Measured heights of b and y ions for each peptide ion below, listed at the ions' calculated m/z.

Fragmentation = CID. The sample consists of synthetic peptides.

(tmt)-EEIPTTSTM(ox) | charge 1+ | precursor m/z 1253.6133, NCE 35
> 359.213[3] "b1"
> 488.255[42] "b2"
> 601.339[100] "b3"
> 653.281[21] "y6"
> 698.392[3] "b4"
> 766.365[5] "y7"
> 799.440[15] "b5"
> 895.408[1] "y8"
> 900.488[25] "b6"
> 987.520[19] "b7"
> 1088.567[33] "b8"

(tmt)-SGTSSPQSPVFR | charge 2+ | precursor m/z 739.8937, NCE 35
> 317.202[19] "b1"
> 322.187[6] "y2"
> 374.224[15] "b2"
> 415.730[3] "y7++"
> 421.256[1] "y3"
> 459.246[2] "y8++"
> 475.271[29] "b3"
> 502.762[6] "y9++"
> 518.309[42] "y4"
> 553.285[2] "y10++"
> 562.303[41] "b4"
> 605.341[25] "y5"
> 649.335[100] "b5"
> 733.399[2] "y6"
> 746.388[2] "b6"
> 830.452[96] "y7"
> 874.447[55] "b7"
> 917.484[78] "y8"
> 961.479[79] "b8"
> 1004.516[48] "y9"
> 1058.532[2] "b9"
> 1105.564[18] "y10"
> 1157.600[34] "b10"
> 1162.585[45] "y11"
> 1304.668[37] "b11"

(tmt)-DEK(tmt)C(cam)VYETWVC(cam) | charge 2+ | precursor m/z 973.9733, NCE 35
> 345.197[4] "b1"
> 474.240[2] "b2"
> 545.802[6] "b5++"
> 627.334[9] "b6++"
> 691.855[29] "b7++"
> 742.379[62] "b8++"
> 831.498[2] "b3"
> 835.418[50] "b9++"
> 884.953[100] "b10++"
> 956.418[2] "y7"
> 1090.597[6] "b5"
> 1253.660[5] "b6"
> 1382.703[8] "b7"
> 1473.707[1] "y9"
> 1483.750[5] "b8"
> 1602.749[3] "y10"
> 1669.830[2] "b9"

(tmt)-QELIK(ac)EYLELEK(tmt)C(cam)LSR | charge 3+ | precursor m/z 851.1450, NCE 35
> 262.151[3] "y2"
> 358.229[25] "b1"
> 375.235[5] "y3"
> 442.276[13] "b5++"
> 446.765[51] "y5++"
> 487.271[61] "b2"
> 506.797[9] "b6++"
> 511.287[6] "y6++"
> 535.266[18] "y4"
> 567.829[46] "y7++"
> 588.329[8] "b7++"
> 600.355[69] "b3"
> 632.350[18] "y8++"
> 644.871[3] "b8++"
> 688.892[20] "y9++"
> 709.392[2] "b9++"
> 713.440[88] "b4"
> 765.934[2] "b10++"
> 770.424[95] "y10++"
> 830.456[8] "b11++"
> 834.945[7] "y11++"
> 883.545[56] "b5"
> 892.524[31] "y5"
> 919.998[64] "y12++"
> 976.540[57] "y13++"
> 1009.085[23] "b12++"
> 1012.588[100] "b6"
> 1021.566[32] "y6"
> 1033.082[51] "y14++"
> 1089.100[37] "b13++"
> 1097.603[95] "y15++"
> 1134.650[35] "y7"
> 1145.642[11] "b14++"
> 1175.651[48] "b7"
> 1189.158[94] "b15++"
> 1263.693[32] "y8"
> 1288.735[17] "b8"
> 1376.777[17] "y9"
> 1417.778[27] "b9"
> 1530.862[8] "b10"
> 1539.840[14] "y10"
> 1659.904[14] "b11"
> 1668.883[7] "y11"
> 1838.988[6] "y12"
> 1952.072[2] "y13"

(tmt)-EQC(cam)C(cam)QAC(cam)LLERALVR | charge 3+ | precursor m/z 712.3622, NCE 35
> 274.187[3] "y2"
> 307.708[18] "y5++"
> 359.213[13] "b1"
> 387.271[4] "y3"
> 428.772[2] "y7++"
> 458.309[14] "y4"
> 485.314[3] "y8++"
> 487.271[19] "b2"
> 565.329[4] "y9++"
> 600.848[6] "y10++"
> 614.410[4] "y5"
> 647.302[25] "b3"
> 664.877[7] "y11++"
> 743.452[3] "y6"
> 744.892[8] "y12++"
> 807.333[11] "b4"
> 824.908[8] "y13++"
> 839.389[45] "b11++"
> 856.536[3] "y7"
> 874.908[37] "b12++"
> 888.937[35] "y14++"
> 931.450[86] "b13++"
> 935.391[16] "b5"
> 969.620[2] "y8"
> 980.984[100] "b14++"
> 1006.428[15] "b6"
> 1166.459[8] "b7"
> 1279.543[4] "b8"
> 1392.627[2] "b9"
> 1521.670[6] "b10"

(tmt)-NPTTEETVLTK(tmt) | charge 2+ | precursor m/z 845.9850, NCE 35
> 344.213[55] "b1"
> 376.276[30] "y1"
> 441.266[5] "b2"
> 460.287[1] "y6++"
> 477.323[37] "y2"
> 542.314[11] "b3"
> 575.332[2] "y8++"
> 590.407[52] "y3"
> 625.856[3] "y9++"
> 643.361[11] "b4"
> 674.382[3] "y10++"
> 689.476[20] "y4"
> 772.404[28] "b5"
> 790.524[34] "y5"
> 901.446[32] "b6"
> 919.566[31] "y6"
> 1002.494[16] "b7"
> 1048.609[15] "y7"
> 1101.562[26] "b8"
> 1149.656[19] "y8"
> 1214.647[25] "b9"
> 1250.704[5] "y9"
> 1315.694[13] "b10"
> 1347.757[100] "y10"

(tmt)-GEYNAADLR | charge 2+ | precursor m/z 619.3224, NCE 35
> 175.119[1] "y1"
> 287.192[1] "b1"
> 288.203[75] "y2"
> 416.234[5] "b2"
> 579.298[3] "b3"
> 693.341[5] "b4"
> 764.378[5] "b5"
> 822.410[4] "y7"
> 835.415[6] "b6"
> 950.442[100] "b7"
> 951.453[73] "y8"
> 1063.526[4] "b8"

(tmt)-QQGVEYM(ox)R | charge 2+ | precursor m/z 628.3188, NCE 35
> 358.229[20] "b1"
> 485.218[20] "y3"
> 486.287[20] "b2"
> 642.377[20] "b4"
> 771.420[100] "b5"
> 934.483[20] "b6"

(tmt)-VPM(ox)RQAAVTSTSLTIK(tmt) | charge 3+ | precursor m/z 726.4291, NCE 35
> 329.239[33] "b1"
> 376.276[50] "y1"
> 489.360[50] "y2"
> 590.407[100] "y3"
> 694.382[33] "b11++"
> 703.492[33] "y4"
> 737.898[33] "b12++"
> 790.524[50] "y5"
> 794.440[50] "b13++"
> 844.964[50] "b14++"
> 891.571[17] "y6"
> 901.506[17] "b15++"
> 925.024[100] "y15++"
> 978.603[67] "y7"

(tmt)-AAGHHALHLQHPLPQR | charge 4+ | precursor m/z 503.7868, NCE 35
> 175.119[3] "y1"
> 235.133[2] "b5+++"
> 283.666[2] "b4++"
> 305.687[21] "y5++"
> 330.194[2] "y8+++"
> 352.195[26] "b5++"
> 372.244[1] "b2"
> 374.217[13] "y6++"
> 375.881[2] "y9+++"
> 379.887[2] "b9+++"
> 387.714[27] "b6++"
> 400.230[38] "y3"
> 413.575[3] "y10+++"
> 422.574[13] "b10+++"
> 429.266[9] "b3"
> 437.254[3] "y11+++"
> 438.246[2] "y7++"
> 444.256[12] "b7++"
> 468.260[52] "b11+++"
> 482.941[100] "y12+++"
> 494.788[31] "y8++"
> 513.314[12] "y4"
> 538.306[21] "b13+++"
> 547.634[2] "y14+++"
> 563.317[19] "y9++"
> 566.325[36] "b4"
> 569.328[15] "b9++"
> 570.656[4] "b14+++"
> 571.313[3] "y15+++"
> 610.367[59] "y5"
> 613.343[9] "b15+++"
> 619.859[36] "y10++"
> 633.357[45] "b10++"
> 655.378[44] "y11++"
> 701.886[40] "b11++"
> 703.384[12] "b5"
> 723.907[9] "y12++"
> 747.426[6] "y6"
> 774.421[2] "b6"
> 875.485[1] "y7"
> 887.505[2] "b7"

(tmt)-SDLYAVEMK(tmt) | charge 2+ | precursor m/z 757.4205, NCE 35
> 317.202[13] "b1"
> 376.276[15] "y1"
> 432.229[100] "b2"
> 507.316[51] "y2"
> 541.810[16] "y7++"
> 545.313[38] "b3"
> 599.323[4] "y8++"
> 636.359[58] "y3"
> 708.377[65] "b4"
> 735.427[49] "y4"
> 779.414[51] "b5"
> 806.464[46] "y5"
> 878.482[35] "b6"
> 969.528[32] "y6"
> 1007.525[44] "b7"
> 1082.612[53] "y7"
> 1138.565[11] "b8"
> 1197.639[14] "y8"

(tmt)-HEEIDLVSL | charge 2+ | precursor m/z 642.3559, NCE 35
> 219.134[4] "y2"
> 318.202[2] "y3"
> 427.216[29] "b5++"
> 483.758[100] "b6++"
> 533.293[39] "b7++"
> 576.809[20] "b8++"
> 625.314[3] "b3"
> 738.398[4] "b4"
> 853.425[7] "b5"
> 966.509[12] "b6"
> 1065.578[13] "b7"

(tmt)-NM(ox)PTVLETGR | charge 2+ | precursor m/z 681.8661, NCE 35
> 232.140[4] "y2"
> 333.188[92] "y3"
> 344.213[45] "b1"
> 436.745[1] "y8++"
> 462.231[8] "y4"
> 491.249[30] "b2"
> 510.263[2] "y9++"
> 575.315[17] "y5"
> 588.301[2] "b3"
> 674.383[21] "y6"
> 689.349[4] "b4"
> 775.431[5] "y7"
> 788.417[29] "b5"
> 872.484[100] "y8"
> 901.501[23] "b6"
> 1019.519[14] "y9"
> 1030.544[74] "b7"
> 1131.592[8] "b8"
> 1188.613[10] "b9"

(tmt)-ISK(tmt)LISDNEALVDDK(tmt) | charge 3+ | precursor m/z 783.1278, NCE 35
> 343.254[3] "b1"
> 376.276[35] "y1"
> 394.276[7] "b3++"
> 430.286[2] "b2"
> 450.818[14] "b4++"
> 491.303[30] "y2"
> 507.360[24] "b5++"
> 550.876[6] "b6++"
> 606.330[33] "y3"
> 608.389[100] "b7++"
> 665.411[21] "b8++"
> 705.398[35] "y4"
> 729.932[53] "b9++"
> 765.451[89] "b10++"
> 787.544[1] "b3"
> 818.482[22] "y5"
> 821.993[77] "b11++"
> 871.527[32] "b12++"
> 889.519[19] "y6"
> 900.628[3] "b4"
> 929.040[45] "b13++"
> 986.554[49] "b14++"
> 1003.065[13] "y14++"
> 1013.712[6] "b5"
> 1018.562[4] "y7"
> 1100.744[1] "b6"
> 1132.605[27] "y8"
> 1215.771[2] "b7"
> 1247.632[2] "y9"
> 1334.664[6] "y10"
> 1458.857[1] "b9"
> 1529.894[1] "b10"